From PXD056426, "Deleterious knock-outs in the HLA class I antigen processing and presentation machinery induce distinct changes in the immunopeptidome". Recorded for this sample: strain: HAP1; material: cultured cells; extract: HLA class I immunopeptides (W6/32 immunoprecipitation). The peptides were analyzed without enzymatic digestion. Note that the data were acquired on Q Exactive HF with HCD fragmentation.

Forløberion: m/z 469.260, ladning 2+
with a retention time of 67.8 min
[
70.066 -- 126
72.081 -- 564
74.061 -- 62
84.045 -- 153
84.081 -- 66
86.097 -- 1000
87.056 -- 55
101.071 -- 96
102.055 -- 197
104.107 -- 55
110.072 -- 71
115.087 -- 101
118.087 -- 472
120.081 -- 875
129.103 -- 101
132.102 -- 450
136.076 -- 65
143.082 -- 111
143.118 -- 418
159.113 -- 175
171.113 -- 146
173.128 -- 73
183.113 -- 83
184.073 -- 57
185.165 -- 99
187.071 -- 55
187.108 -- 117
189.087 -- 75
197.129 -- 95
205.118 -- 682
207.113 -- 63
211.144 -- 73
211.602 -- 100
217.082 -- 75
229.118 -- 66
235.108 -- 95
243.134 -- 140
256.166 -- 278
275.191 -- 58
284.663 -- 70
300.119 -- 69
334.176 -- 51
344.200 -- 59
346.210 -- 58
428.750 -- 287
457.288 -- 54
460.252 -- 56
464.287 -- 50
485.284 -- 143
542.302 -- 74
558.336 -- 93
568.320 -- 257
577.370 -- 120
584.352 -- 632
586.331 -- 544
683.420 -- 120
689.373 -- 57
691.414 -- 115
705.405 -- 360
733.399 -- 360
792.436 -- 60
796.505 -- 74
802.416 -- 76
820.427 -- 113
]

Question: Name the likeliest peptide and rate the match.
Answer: {"RISGATFSV": 0.95}

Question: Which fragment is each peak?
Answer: 72.081 is imm(V) | 74.061 is imm(T) | 86.097 is imm(L/I) | 118.087 is y1 | 120.081 is imm(F) | 187.108 is y2-H2O | 205.118 is y2 | 207.113 is int. FS-CO | 235.108 is int. FS | 284.663 is b6-H2O++ | 334.176 is y3-H2O | 457.288 is a5 | 460.252 is p-H2O++ | 485.284 is b5 | 558.336 is a6 | 568.320 is b6-H2O | 586.331 is b6 | 705.405 is a7 | 733.399 is b7 | 792.436 is a8 | 802.416 is b8-H2O | 820.427 is b8

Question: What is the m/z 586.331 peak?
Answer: It is b6 at m/z 586.331: the first 6 residues (RISGAT), charge 1+.